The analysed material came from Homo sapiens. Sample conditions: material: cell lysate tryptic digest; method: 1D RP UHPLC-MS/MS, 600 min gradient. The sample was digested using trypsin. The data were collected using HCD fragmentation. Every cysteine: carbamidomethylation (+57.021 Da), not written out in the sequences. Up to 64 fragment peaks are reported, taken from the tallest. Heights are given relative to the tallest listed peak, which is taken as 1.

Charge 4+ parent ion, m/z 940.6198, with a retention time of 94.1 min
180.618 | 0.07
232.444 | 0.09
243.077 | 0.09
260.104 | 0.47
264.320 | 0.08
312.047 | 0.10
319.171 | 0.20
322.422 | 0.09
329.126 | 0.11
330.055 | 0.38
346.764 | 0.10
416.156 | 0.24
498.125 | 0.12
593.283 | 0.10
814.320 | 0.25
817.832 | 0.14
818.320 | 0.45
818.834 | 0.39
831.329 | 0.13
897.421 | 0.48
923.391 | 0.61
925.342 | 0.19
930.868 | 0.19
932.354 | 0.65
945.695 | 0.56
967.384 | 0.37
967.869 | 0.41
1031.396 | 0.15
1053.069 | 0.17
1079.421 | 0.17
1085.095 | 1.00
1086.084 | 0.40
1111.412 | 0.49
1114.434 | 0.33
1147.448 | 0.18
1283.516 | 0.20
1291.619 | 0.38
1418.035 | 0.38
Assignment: VCCSPGTYGPDCLACQGGSQRPCSGN[Deamidated]GHCSGDGSR (85%)
Bond coverage: 10 of 34
Source protein: Protein disulfide isomerase CRELD2 (CRELD2, Q6UXH1)
Position in protein: 126-160
Organism: Homo sapiens
Matched peaks: 319.17 [y3], 932.35 [y9], 967.38 [y19²⁺], 1031.40 [y20²⁺], 1111.41 [y21²⁺], 1283.52 [y24²⁺], 1418.04 [y27²⁺], 945.70 [y27³⁺], 1085.10 [y31³⁺], 260.10 [b2], 925.34 [b8], 1079.42 [b10], 1147.45 [b21-H2O²⁺]